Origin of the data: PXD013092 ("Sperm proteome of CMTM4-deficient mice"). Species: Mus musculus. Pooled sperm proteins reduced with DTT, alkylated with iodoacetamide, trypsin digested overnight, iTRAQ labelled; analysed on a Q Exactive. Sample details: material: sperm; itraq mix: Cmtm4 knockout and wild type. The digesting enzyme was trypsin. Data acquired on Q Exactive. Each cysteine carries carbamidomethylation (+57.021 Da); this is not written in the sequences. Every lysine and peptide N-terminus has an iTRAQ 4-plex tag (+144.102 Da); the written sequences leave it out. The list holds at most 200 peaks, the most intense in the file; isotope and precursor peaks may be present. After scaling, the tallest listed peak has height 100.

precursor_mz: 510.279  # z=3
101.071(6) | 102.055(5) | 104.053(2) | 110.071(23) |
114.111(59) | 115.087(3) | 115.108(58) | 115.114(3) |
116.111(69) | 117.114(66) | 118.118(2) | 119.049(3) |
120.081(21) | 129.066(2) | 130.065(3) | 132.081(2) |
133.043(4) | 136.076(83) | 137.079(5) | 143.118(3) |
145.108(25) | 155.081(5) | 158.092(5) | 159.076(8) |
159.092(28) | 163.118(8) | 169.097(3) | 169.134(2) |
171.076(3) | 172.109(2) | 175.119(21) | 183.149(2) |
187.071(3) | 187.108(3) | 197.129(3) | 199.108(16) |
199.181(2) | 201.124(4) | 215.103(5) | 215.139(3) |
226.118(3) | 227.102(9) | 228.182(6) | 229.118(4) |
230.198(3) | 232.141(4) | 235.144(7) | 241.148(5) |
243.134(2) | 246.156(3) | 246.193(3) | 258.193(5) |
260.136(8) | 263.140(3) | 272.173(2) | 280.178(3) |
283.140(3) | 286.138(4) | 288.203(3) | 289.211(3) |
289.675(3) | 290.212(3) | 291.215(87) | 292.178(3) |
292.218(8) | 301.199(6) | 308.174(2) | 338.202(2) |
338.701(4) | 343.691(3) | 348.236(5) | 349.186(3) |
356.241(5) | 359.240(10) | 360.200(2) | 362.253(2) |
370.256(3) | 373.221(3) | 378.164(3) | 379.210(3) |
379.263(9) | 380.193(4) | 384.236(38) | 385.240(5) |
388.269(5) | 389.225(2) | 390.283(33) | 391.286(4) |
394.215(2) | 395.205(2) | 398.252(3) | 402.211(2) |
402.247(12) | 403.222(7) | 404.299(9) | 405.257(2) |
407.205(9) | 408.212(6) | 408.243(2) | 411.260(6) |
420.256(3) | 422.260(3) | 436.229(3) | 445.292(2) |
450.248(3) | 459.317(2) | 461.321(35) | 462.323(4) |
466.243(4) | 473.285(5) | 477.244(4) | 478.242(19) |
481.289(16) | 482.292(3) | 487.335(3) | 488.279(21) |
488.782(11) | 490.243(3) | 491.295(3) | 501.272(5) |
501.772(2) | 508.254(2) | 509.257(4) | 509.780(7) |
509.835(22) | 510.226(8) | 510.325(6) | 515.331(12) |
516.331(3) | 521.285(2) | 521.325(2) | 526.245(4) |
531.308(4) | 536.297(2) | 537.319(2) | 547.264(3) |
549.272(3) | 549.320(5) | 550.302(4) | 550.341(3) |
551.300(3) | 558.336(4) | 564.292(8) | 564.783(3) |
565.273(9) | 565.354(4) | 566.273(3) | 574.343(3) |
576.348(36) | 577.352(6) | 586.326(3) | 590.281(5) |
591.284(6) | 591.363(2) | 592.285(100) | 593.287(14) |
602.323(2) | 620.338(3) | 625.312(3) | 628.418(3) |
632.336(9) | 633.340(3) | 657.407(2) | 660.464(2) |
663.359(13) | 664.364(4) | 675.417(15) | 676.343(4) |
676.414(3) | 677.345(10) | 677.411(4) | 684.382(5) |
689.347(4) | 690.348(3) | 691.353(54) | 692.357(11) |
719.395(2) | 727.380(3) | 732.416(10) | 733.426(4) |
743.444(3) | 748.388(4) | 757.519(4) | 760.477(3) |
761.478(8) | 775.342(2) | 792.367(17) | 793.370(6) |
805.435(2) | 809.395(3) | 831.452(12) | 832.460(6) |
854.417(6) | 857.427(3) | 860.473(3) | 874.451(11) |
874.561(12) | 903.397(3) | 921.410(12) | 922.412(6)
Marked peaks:
291.215  y1 +K
390.283  y2 +V
461.321  y3 +A
576.348  y4 +D
675.417  y5 +V
260.136  b1 +D
407.205  b2 +F
478.242  b3 +A
592.285  b4 +N
691.353  b5 +V
854.417  b6 +Y
558.336  y4-18
657.407  y5-18
232.141  a1
379.210  a2
450.248  a3
564.292  a4
663.359  a5
159.076  int. DA-28
187.071  int. DA
187.108  int. VD-28
215.103  int. VD
235.144  int. VY-28
263.140  int. VY
286.138  int. VDA
378.164  int. YVD
120.081  Imm-F
136.076  Imm-Y
145.108  intact tag
114.111  tag reporter
115.108  tag reporter
115.114  tag reporter
116.111  tag reporter
117.114  tag reporter
118.118  tag reporter M+1
137.079  Imm-Y M+1
292.218  y1 M+1
391.286  y2 M+1
408.212  b2 M+1
462.323  y3 M+1
577.352  y4 M+1
593.287  b4 M+1
664.364  a5 M+1
676.414  y5 M+1
692.357  b5 M+1
Top hit: DFANVYVDAVK - confident
Modifications: only the fixed ones
Molecular formula: C65[13C]6H109N15[15N]2O20
Calculated monoisotopic mass: 1527.8177 Da
Bonds covered: 10 of 10
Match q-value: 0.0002
Organism: Mus musculus
Neutral mass: 1527.815 Da